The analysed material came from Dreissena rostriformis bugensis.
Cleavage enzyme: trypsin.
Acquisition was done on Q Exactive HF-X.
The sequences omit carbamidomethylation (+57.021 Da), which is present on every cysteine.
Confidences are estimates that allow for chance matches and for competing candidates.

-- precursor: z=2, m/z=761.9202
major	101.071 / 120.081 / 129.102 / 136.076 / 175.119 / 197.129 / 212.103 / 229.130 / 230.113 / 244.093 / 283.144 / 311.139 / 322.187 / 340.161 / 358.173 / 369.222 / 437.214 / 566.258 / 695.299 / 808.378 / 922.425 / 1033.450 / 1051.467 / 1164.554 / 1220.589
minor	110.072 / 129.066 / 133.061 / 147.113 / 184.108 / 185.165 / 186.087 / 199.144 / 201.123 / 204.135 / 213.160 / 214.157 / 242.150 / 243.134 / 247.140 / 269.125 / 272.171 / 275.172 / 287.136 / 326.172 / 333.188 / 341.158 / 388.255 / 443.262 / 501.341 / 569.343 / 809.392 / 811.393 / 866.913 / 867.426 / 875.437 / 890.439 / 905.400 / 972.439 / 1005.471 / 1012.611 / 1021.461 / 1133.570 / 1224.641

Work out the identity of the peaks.
| m/z | ion |
|---|---|
| 147.113 | y1 |
| 204.135 | y2 |
| 275.172 | y3 |
| 388.255 | y4 |
| 501.341 | y5 |
| 1012.611 | y10 |
| 311.139 | b2 |
| 129.102 | y1-H2O |
| 1005.471 | b9-NH3 |
| 283.144 | a2 |
| 101.071 | immonium Q |
| 120.081 | immonium F |
| 136.076 | immonium Y |

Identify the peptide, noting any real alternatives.
YFAEGQQVVILAGK
Estimated confidence: 99%
Probable co-eluting peptide: AGTQIENIEEDFR, charge 2, m/z 761.36; its peaks: b2 129.066, y1 175.119, b3 230.113, y2 322.187, b4 358.173, y3 437.214, y4 566.258, y5 695.299, y6 808.378, y7 922.425, y8 1051.467, y9 1164.554